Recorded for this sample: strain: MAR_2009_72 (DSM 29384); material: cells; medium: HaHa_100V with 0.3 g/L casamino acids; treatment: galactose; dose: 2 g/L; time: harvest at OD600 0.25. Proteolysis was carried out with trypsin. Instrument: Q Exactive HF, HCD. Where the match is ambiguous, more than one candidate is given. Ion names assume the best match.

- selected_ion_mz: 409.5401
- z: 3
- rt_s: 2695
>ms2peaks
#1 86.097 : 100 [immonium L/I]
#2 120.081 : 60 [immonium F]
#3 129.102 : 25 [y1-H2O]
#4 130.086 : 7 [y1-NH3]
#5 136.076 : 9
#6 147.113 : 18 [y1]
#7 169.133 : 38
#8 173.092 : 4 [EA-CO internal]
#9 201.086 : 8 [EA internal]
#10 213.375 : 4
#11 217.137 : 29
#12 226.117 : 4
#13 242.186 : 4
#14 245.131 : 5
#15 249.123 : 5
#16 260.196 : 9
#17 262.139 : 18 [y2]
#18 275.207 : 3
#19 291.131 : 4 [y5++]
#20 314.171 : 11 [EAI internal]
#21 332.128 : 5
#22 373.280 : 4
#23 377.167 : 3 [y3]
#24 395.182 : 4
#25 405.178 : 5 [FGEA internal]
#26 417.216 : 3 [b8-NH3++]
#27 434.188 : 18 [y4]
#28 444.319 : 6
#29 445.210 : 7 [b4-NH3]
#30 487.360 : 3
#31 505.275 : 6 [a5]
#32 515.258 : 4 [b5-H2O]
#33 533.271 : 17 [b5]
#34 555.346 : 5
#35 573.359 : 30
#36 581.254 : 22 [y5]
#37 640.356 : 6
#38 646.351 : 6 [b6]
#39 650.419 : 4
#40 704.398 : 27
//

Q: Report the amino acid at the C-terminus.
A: Lysine, i.e. K.

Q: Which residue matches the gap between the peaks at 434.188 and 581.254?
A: Taking the difference yields 147.066, in agreement with phenylalanine (F), residue mass 147.068.

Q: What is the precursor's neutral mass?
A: Multiplying (m/z − 1.00728) by 3 gives a neutral mass of 1225.598 Da.

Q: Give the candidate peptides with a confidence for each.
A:
#1 KFGEAIFGDDK, 99%